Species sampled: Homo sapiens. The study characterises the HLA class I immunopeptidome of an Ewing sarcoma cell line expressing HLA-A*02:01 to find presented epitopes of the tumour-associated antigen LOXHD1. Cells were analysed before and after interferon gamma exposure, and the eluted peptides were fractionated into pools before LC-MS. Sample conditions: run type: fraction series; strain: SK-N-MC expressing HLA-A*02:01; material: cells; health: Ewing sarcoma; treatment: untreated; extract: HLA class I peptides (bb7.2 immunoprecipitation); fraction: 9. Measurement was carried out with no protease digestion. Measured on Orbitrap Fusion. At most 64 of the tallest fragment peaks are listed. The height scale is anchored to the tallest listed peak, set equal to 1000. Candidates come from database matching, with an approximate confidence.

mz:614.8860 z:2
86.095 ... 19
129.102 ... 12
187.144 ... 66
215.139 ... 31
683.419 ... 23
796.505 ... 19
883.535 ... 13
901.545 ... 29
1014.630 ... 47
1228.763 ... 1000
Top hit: TLIGKKQQISL (prob. 60%)
Precursor neutral mass: 1227.757 Da
Labelled peaks:
86.095 ... 19 [L/I immonium]
129.102 ... 12 [?]
187.144 ... 66 [a2]
215.139 ... 31 [b2]
683.419 ... 23 [?]
796.505 ... 19 [?]
883.535 ... 13 [y8-H2O]
901.545 ... 29 [y8]
1014.630 ... 47 [y9]
1228.763 ... 1000 [prec]